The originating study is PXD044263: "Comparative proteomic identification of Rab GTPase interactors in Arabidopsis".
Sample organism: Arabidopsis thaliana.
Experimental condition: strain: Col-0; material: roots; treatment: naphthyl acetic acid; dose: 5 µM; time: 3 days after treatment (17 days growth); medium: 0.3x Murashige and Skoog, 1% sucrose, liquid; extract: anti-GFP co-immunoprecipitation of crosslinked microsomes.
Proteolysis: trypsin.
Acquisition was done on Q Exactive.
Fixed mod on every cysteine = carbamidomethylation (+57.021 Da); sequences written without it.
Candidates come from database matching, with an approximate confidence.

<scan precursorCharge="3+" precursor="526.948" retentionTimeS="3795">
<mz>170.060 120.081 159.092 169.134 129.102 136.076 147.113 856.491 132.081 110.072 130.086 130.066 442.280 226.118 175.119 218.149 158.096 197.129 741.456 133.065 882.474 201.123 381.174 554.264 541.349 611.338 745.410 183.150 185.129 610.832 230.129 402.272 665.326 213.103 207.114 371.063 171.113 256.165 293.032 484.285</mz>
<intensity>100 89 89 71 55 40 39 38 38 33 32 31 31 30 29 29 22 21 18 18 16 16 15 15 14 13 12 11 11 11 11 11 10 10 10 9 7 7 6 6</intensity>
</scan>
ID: WATPQLHDIDALAK
How sure: 90%
Formula: C72H111N19O21; Calculated monoisotopic mass: 1577.8202 Da; Share of listed intensity explained: 35%; Cleavages seen: 6 of 13; Measured neutral mass: 1577.822 Da; Residues whose order the peaks leave open: W1-T3, P4-L6, D8-D10, A11-L12
Fragment matches:
147.113  y_1
218.149  y_2
402.272  y_4
745.410  y_7
882.474  y_8
610.832  y_11++
129.102  y_1-H2O
130.086  y_1-NH3
201.123  y_2-NH3
230.129  a_2
256.165  ALA internal
110.072  immonium H
159.092  immonium W
611.338  y_11++ isotope